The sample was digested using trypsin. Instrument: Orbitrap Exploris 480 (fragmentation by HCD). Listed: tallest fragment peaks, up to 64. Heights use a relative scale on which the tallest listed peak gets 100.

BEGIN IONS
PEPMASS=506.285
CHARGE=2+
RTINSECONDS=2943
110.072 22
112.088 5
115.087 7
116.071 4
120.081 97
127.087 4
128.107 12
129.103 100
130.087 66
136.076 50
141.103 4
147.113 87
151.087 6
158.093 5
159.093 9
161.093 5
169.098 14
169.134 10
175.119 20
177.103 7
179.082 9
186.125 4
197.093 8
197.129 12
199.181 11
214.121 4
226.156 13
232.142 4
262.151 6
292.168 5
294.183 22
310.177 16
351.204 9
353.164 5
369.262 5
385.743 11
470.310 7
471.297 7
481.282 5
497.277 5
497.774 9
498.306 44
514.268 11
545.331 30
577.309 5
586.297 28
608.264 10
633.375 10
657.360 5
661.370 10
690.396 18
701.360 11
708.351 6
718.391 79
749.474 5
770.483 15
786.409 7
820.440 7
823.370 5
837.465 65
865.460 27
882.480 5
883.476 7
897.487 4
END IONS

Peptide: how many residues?
It contains 8 residues.

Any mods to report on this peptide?
No.

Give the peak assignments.
147.113 y1, 294.183 y2, 351.204 y3, 514.268 y4, 369.262 b3, 498.306 b4, 661.370 b5, 718.391 b6, 865.460 b7, 129.103 y1-H2O, 130.087 y1-NH3, 481.282 b4-NH3, 701.360 b6-NH3, 470.310 a4, 633.375 a5, 690.396 a6, 837.465 a7, 497.277 parent-H2O^2+, 497.774 parent-NH3^2+, 112.088 imm. R-NH3, 120.081 imm. F, 136.076 imm. Y

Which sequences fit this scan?
RVLEYGFK (0.99)

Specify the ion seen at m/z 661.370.
m/z 661.370 is labelled b5, which refers to the first 5 residues (RVLEY), charge 1+.